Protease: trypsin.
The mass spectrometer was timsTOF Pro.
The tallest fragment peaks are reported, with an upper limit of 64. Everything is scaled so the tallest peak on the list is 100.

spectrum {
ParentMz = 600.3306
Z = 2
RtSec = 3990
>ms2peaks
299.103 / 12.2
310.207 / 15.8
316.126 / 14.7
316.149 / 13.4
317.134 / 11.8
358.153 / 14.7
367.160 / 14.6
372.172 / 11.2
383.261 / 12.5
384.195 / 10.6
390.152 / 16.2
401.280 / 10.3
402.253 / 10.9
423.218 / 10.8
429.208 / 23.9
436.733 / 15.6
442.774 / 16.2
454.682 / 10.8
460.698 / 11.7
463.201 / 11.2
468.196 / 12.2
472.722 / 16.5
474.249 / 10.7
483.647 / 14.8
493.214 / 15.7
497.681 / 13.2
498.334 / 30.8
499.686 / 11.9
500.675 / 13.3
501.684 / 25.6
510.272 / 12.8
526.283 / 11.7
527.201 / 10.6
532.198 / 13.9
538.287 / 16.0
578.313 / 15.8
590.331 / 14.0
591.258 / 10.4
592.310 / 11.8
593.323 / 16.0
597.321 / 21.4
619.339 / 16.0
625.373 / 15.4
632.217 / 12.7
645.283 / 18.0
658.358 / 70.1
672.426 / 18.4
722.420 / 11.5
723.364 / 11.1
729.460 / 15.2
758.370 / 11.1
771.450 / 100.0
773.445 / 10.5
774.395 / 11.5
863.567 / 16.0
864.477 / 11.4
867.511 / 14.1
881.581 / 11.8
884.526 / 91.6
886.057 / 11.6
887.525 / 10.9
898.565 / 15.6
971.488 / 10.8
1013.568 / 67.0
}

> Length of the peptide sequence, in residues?
The peptide has 9 residues.

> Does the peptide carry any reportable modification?
Yes, it has carbamidomethylation on C5.

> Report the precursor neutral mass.
(m/z − 1.00728) × 2 = 1198.647 Da.

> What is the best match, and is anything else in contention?
WELLC[Carbamidomethyl]PLLR (99%)

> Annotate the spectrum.
316.13 = b2 | 401.28 = y3 | 429.21 = b3 | 442.77 = y7^2 | 498.33 = y4 | 658.36 = y5 | 771.45 = y6 | 867.51 = y7-NH3 | 884.53 = y7 | 1013.57 = y8